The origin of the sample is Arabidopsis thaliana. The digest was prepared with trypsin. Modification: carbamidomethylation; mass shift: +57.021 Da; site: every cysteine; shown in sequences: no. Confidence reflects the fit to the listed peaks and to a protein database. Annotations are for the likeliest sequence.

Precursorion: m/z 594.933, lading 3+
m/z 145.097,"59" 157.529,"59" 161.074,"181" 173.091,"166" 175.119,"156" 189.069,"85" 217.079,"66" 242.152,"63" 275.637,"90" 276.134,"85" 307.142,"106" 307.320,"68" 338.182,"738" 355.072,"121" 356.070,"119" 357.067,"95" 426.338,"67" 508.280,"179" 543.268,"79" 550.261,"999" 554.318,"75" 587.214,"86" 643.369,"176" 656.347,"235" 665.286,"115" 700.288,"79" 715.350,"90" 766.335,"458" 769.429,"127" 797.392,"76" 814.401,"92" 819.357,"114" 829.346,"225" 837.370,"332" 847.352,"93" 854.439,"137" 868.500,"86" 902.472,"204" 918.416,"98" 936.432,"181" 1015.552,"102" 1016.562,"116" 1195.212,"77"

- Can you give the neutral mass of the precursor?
  Applying (m/z − 1.00728) × 3 yields 1781.777 Da.

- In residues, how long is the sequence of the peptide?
  The peptide is 16 residues long.

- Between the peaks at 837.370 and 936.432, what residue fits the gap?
  The gap equals 99.062 and corresponds to valine (V), which has a residue mass of 99.068.

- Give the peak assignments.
  145.097 -> int(AT-CO), 161.074 -> a2, 173.091 -> int(AT), 175.119 -> y1, 189.069 -> b2, 217.079 -> int(TD), 275.637 -> y4²⁺, 338.182 -> y2, 550.261 -> y4, 587.214 -> b6-H2O, 665.286 -> y5, 700.288 -> b7-H2O, 766.335 -> y6, 819.357 -> y7-H2O, 829.346 -> b8-H2O, 837.370 -> y7, 847.352 -> b8, 918.416 -> y8-H2O, 936.432 -> y8

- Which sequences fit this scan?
    GMTEDALEVATDPDYR | 0.99

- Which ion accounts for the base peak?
  The m/z 550.261 peak is y4, meaning the last 4 residues (PDYR), charge 1+.